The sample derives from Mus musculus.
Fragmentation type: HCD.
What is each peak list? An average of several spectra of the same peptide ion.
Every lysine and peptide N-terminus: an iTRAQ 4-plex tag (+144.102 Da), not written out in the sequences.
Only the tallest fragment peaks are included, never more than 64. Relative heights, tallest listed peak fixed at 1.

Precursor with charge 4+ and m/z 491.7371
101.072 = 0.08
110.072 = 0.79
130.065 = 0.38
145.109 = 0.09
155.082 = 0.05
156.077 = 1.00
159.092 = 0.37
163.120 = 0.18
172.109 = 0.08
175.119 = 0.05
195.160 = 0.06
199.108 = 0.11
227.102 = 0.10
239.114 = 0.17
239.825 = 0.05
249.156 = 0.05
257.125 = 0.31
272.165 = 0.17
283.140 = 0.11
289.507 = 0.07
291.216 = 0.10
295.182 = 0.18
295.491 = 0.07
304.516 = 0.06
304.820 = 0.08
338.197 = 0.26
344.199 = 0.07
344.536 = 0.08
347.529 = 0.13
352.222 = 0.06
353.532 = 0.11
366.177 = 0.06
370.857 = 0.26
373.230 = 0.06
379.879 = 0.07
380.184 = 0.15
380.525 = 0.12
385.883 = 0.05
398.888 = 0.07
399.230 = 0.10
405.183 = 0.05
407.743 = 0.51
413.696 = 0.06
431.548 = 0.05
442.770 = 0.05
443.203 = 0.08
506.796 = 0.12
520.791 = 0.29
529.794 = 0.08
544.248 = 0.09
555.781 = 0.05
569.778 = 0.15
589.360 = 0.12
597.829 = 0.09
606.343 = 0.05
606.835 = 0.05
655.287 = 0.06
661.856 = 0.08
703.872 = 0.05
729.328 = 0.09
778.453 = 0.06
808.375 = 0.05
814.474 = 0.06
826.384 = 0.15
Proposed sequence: KGDRS(+79.97)PEPGQTWTH
Estimated confidence: near certain, 99%
Close rivals: none
Mods: phosphorylation on S5
Formula: C76[13C]6H127N24[15N]2O28P
Ions assigned:
- y(1), 156.08
- y(2), 257.13
- y(3), 443.20
- y(4), 544.25
- y(6), 729.33
- y(7), 826.38
- y(7)²⁺, 413.70
- b(3), 589.36
- b(3)²⁺, 295.18
- b(4)²⁺, 373.23
- b(4)³⁺, 249.16
- b(5)³⁺, 304.82
- b(7)²⁺, 569.78
- b(7)³⁺, 380.18
- b(9)³⁺, 431.55
- y(2)-H2O, 239.11
- y(5)-NH3, 655.29
- y(7)-H2O, 808.38
- y(7)-NH3²⁺, 405.18
- b(5)-H3PO4, 814.47
- b(5)-H3PO4²⁺, 407.74
- b(7)-H3PO4²⁺, 520.79
- b(9)-H3PO4²⁺, 597.83
- b(10)-H3PO4²⁺, 661.86
- internal PG, 155.08
- internal PE-CO, 199.11
- internal PE, 227.10
- internal PGQ, 283.14
- imm. Q, 101.07
- imm. H, 110.07
- imm. W, 159.09
- intact tag, 145.11
- b(7)³⁺ iso1, 380.53